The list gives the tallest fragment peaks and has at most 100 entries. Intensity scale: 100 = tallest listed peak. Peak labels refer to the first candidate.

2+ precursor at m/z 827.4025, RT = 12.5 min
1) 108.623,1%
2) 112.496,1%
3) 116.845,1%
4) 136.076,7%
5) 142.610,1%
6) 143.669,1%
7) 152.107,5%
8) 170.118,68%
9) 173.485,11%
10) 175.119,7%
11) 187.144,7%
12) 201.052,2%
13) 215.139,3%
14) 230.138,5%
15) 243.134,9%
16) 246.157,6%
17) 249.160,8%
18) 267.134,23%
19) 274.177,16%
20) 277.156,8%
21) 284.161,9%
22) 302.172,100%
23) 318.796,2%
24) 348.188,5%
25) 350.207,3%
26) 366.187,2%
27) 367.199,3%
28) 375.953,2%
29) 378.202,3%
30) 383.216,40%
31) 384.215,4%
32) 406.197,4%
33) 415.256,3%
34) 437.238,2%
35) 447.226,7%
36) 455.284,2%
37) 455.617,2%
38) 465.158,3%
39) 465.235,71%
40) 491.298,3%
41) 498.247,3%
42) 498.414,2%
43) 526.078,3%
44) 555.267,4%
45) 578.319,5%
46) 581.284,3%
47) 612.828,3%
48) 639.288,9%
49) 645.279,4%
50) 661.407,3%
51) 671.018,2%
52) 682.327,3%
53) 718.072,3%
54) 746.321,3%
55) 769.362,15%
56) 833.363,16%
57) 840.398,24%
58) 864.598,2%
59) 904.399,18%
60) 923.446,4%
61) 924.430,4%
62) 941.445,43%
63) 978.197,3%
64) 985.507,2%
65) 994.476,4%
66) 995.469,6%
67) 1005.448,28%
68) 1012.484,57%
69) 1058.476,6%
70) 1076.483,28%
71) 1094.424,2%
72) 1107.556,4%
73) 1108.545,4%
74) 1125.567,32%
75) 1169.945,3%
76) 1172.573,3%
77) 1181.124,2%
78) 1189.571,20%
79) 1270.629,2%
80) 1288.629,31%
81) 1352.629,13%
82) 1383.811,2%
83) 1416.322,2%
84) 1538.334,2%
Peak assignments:
302.172  b2
465.235  b3
1012.484  y10-CH4SO
941.445  y9-CH4SO
383.216  y3
1125.567  y11-CH4SO
1288.629  y12-CH4SO
1076.483  y10
1005.448  y9
840.398  y8-CH4SO
1189.571  y11
904.399  y8
833.363  y7
274.177  a2
769.362  y7-CH4SO
1352.629  y12
284.161  b2-H2O
277.156  int YL
249.160  int YL-CO
447.226  b3-H2O
175.119  y1
136.076  imm Y
246.157  y2
1058.476  y10-H2O
578.319  b4
645.279  y5
746.321  y6
498.247  y4
581.284  y5-CH4SO
350.207  int K(hib)Y-CO
378.202  int K(hib)Y
682.327  y6-CH4SO
366.187  y3-NH3
437.238  a3
Candidate sequences:
* SK(hib)YLATASTM(ox)DHAR | 90%
Modified residues: hydroxyisobutyrylation on K2 and oxidation on M10
Molecular formula: C69H112N20O25S
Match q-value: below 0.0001
Protein's organism: Mus musculus
Precursor neutral mass: 1652.790 Da
Order not shown by the fragments: S1-K2

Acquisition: The sample material stems from Mus musculus. Brain tissue lysed in 8 M urea, reduced, alkylated, trypsin digested; lactylpeptides enriched with pan anti-lactyllysine antibody beads; nanoLC (EASY-nLC 1000, 15 cm C18) on Q Exactive Plus, DDA top 12. Enzyme used for proteolysis: trypsin. Fragmentation by HCD; spectra measured on Q Exactive Plus.